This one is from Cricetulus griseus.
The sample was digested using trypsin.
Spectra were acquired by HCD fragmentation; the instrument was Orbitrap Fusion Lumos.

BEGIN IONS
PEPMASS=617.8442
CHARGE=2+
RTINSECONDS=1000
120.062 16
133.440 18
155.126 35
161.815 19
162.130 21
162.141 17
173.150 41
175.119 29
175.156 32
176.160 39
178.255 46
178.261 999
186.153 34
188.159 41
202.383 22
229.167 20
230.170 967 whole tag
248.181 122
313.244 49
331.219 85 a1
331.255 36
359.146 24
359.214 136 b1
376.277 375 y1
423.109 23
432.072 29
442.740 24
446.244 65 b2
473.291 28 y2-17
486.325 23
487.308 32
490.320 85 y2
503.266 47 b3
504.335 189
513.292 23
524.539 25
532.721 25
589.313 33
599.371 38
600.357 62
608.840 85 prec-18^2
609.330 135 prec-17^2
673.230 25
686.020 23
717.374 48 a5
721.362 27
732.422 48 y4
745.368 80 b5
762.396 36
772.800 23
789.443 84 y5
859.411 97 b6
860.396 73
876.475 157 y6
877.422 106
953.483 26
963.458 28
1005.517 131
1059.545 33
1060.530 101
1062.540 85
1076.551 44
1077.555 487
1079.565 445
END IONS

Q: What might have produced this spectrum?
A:
* (+229.16)-ESGNQNK(+229.16): 0.98